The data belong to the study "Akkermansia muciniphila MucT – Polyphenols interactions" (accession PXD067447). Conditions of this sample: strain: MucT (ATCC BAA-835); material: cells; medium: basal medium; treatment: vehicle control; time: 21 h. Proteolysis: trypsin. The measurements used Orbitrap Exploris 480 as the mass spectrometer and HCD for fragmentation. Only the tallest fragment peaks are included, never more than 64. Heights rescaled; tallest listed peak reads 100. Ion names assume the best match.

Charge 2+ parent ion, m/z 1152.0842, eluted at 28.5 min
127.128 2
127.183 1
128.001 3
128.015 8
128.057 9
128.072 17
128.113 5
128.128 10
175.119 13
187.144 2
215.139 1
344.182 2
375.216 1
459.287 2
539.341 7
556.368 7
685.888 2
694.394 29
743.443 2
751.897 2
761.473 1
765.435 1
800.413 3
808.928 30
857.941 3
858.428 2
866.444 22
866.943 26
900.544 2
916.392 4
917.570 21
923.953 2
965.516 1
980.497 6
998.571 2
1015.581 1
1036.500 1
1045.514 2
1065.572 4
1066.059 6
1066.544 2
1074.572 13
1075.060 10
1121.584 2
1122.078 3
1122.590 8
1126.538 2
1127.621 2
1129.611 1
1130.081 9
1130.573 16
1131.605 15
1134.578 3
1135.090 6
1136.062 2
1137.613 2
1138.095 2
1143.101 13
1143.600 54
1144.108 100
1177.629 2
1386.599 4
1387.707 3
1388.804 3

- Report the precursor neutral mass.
  The neutral mass is 2302.154 Da, from (m/z − 1.00728) × 2.

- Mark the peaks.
  175.119: y1+ +R
556.368: y4+ +PKR
917.570: y7+ +TFI
694.394: y11++
808.928: y13++ +ND
866.444: y14++ +D
923.953: y15++ +D
980.497: y16++ +L
215.139: b2+ +TL
344.182: b3+ +E
916.392: b8+
1386.599: b12+
539.341: y4-NH3+
900.544: y7-NH3+
800.413: y13-NH3++
1036.500: y17-NH3++
187.144: a2+
866.943: y14++ isotope

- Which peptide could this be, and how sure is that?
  {"TLELDDNDNLQDTFIPKRR": 0.99}

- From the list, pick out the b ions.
  b2, b3, b8 and b12.